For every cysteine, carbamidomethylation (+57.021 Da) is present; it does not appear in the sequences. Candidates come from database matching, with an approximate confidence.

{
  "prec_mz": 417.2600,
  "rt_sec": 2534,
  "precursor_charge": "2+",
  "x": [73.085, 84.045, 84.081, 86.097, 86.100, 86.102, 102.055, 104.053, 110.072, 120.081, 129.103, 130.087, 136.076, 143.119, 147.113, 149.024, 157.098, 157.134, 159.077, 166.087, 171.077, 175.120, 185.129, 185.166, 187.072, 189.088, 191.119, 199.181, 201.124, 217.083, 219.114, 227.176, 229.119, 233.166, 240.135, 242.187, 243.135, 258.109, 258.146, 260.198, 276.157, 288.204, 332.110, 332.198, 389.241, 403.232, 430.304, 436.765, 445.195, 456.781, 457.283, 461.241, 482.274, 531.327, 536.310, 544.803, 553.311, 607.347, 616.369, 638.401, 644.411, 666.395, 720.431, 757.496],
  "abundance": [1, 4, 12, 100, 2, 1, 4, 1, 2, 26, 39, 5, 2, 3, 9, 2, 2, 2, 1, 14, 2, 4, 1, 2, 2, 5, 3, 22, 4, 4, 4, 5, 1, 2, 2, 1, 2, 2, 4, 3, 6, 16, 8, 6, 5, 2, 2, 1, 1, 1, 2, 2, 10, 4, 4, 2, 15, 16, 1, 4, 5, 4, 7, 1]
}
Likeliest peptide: ILAFLEK, probability 0.99
Modified residues: none | Elemental formula: C41H68N8O10 | Monoisotopic mass: 832.5058 Da | Matched intensity: 66% | Bond coverage: 6 of 6 | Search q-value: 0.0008 | Observed mass: 832.505 Da | Residues whose order the peaks leave open: none
Fragment matches:
| m/z | ion |
|---|---|
| 84.045 | E-H2O immonium |
| 84.081 | K-NH3 immonium |
| 86.097 | L/I immonium |
| 102.055 | E immonium |
| 120.081 | F immonium |
| 129.103 | y1-H2O |
| 130.087 | y1-NH3 |
| 147.113 | y1 |
| 157.134 | internal LA-CO |
| 185.129 | internal LA |
| 191.119 | internal AF-CO |
| 199.181 | a2 |
| 219.114 | internal AF |
| 227.176 | b2 |
| 243.135 | internal LE |
| 258.146 | y2-H2O |
| 276.157 | y2 |
| 332.198 | internal LAF |
| 389.241 | y3 |
| 461.241 | internal AFLE |
| 536.310 | y4 |
| 607.347 | y5 |
| 720.431 | y6 |

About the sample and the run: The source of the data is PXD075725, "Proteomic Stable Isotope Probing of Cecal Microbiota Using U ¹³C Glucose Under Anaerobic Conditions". The sample: organism: mouse cecal microbiota; treatment: 100% U-13C glucose labelling; medium: deoxygenated M9 medium with 0.3 g/L sodium thioglycolate; setting: anaerobic incubation. Protease used: trypsin. MS instrument: Orbitrap Fusion Lumos | fragmentation: HCD.